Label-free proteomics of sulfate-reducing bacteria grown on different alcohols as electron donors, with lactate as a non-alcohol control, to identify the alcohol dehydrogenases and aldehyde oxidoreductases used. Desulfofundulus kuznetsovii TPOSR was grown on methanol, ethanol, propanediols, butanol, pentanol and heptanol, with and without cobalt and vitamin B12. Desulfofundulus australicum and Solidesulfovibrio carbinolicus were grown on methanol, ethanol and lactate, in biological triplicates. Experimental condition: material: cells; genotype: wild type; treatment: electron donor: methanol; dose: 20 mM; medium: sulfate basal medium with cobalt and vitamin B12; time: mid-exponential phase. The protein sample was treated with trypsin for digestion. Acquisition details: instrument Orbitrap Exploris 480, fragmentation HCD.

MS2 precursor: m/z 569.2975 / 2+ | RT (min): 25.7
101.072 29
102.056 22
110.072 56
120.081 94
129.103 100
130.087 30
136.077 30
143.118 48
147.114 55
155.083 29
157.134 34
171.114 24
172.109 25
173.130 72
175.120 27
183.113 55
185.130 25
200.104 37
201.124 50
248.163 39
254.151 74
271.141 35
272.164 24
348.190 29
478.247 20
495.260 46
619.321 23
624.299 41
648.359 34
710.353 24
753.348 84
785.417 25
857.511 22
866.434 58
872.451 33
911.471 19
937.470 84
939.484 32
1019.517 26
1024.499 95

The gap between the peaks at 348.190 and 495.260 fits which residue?
Measured gap 147.070 versus residue mass 147.068: a match to phenylalanine (F).

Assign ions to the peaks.
| m/z | ion |
|---|---|
| 147.114 | y1 +K |
| 348.190 | y3 +NS |
| 495.260 | y4 +F |
| 624.299 | y5 +E |
| 753.348 | y6 +E |
| 866.434 | y7 +L |
| 937.470 | y8 +A |
| 1024.499 | y9 +S |
| 201.124 | b2 +IS |
| 272.164 | b3 +A |
| 129.103 | y1-H2O |
| 130.087 | y1-NH3 |
| 183.113 | b2-H2O |
| 254.151 | b3-H2O |
| 173.130 | a2 |
| 157.134 | AL-CO internal |
| 185.130 | AL internal |
| 102.056 | E immonium |
| 120.081 | F immonium |

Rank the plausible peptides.
1) ISALEEFNSK: 99%
Probably mixed in: QAAQAAFFSHGLTETK/3 at m/z 569.63, with b2 200.104, y2 248.163, b3 271.141, y6 648.359, y7 785.417, y8 872.451, y9 1019.517